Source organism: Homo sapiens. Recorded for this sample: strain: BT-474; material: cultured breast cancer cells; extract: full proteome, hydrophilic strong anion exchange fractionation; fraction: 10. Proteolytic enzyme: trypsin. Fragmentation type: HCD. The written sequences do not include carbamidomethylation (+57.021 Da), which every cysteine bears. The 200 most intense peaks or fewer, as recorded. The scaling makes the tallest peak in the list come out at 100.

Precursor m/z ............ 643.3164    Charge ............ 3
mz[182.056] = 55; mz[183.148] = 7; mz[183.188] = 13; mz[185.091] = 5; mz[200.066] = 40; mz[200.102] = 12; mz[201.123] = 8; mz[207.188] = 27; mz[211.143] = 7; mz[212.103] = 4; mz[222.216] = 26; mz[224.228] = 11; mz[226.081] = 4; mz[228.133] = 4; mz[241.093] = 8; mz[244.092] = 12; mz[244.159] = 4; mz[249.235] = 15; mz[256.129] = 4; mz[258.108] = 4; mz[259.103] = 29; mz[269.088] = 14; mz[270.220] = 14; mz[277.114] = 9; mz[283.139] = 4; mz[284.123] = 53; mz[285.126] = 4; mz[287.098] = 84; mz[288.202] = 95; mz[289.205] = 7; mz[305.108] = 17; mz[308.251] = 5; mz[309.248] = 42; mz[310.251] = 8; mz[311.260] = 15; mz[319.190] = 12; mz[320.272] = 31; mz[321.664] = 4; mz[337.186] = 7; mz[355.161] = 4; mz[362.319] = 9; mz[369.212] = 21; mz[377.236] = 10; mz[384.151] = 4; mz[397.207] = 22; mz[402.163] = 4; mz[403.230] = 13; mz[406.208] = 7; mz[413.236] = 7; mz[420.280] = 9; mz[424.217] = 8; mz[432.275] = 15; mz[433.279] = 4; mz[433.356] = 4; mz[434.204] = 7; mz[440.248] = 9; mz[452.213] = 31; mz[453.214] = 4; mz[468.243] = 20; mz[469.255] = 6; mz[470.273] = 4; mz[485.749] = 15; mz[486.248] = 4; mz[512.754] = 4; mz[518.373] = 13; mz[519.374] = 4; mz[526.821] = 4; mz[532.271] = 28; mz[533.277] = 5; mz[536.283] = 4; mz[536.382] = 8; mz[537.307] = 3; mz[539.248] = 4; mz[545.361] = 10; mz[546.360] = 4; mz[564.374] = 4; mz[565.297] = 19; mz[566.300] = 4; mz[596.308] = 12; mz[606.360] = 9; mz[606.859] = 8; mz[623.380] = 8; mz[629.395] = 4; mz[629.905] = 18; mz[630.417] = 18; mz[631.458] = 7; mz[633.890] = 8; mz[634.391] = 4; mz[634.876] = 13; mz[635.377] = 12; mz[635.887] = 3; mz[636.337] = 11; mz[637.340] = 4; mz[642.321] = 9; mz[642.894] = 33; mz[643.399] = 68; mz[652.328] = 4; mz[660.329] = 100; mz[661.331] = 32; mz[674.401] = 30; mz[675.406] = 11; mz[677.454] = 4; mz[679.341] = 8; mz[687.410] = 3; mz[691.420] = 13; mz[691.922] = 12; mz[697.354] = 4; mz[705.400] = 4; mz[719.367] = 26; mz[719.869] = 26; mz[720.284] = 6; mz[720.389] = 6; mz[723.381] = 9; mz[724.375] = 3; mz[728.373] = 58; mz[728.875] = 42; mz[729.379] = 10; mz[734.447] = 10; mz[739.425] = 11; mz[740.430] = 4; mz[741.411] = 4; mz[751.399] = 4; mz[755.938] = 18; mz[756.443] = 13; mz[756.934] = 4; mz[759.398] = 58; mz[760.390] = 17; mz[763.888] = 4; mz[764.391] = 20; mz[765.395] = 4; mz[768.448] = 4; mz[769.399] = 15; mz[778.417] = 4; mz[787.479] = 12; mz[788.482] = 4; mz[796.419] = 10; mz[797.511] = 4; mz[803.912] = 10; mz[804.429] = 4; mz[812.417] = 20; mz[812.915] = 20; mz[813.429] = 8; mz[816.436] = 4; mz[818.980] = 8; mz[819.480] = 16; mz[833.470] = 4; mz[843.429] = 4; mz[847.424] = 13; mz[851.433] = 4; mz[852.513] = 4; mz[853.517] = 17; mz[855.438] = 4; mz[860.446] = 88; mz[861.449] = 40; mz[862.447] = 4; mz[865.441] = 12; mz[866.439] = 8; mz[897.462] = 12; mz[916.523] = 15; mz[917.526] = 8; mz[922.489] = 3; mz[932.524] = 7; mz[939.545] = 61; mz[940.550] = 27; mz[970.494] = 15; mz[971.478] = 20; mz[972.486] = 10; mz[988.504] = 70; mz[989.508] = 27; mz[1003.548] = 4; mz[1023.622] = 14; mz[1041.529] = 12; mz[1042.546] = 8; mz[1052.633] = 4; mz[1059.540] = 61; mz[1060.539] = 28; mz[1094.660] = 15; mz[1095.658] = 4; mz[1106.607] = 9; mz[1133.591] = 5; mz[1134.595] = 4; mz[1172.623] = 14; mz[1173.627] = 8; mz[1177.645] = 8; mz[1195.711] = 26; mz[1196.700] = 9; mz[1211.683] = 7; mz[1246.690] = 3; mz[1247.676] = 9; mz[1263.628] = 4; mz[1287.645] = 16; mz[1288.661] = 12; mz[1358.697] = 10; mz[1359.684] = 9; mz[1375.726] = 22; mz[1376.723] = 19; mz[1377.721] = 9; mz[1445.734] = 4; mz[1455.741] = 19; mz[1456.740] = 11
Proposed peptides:
1. [Carbamyl]-SSSPAPADIAQTVQEDLR 99%
Calculated mass: 1926.9283 Da; Precursor mass error: -0.5 ppm; Matched intensity: 48%; Cleavages seen: 14 of 17; Protein match: Ras GTPase-activating protein-binding protein 1 (G3BP1, Q13283); Residues: 230-247; Organism: Homo sapiens
Peak labels:
mz,ion
185.091,int SP
200.066,b2-H2O
200.102,int AQ
201.123,int TV
228.133,int VQ
256.129,int SPA
258.108,int QE
277.114,a3
284.123,int PAD
285.126,int PAD isotope
287.098,b3-H2O
288.202,y2
289.205,y2 isotope
305.108,b3
321.664,y5-H2O^2+
337.186,int PAPA
355.161,int APAD
384.151,b4-H2O
397.207,int PADI
402.163,b4
403.230,y3
452.213,int PAPAD
453.214,int PAPAD isotope
468.243,int PADIA
485.749,y8-H2O^2+
486.248,y8-H2O^2+ isotope
532.271,y4
533.277,y4 isotope
565.297,int PAPADI
566.300,int PAPADI isotope
660.329,y5
661.331,y5 isotope
719.367,y13-H2O^2+
719.869,y13-H2O^2+ isotope
728.373,y13^2+
728.875,y13^2+ isotope
729.379,y13^2+ 2nd isotope
759.398,y6
763.888,y14^2+
803.912,y15-NH3^2+
812.417,y15^2+
812.915,y15^2+ isotope
847.424,y16-NH3^2+
860.446,y7
861.449,y7 isotope
862.447,y7 2nd isotope
970.494,y8-H2O
971.478,y8-NH3
972.486,y8-NH3 isotope
988.504,y8
989.508,y8 isotope
1041.529,y9-H2O
1059.540,y9
1060.539,y9 isotope
1172.623,y10
1173.627,y10 isotope
1287.645,y11
1358.697,y12
1455.741,y13
1456.740,y13 isotope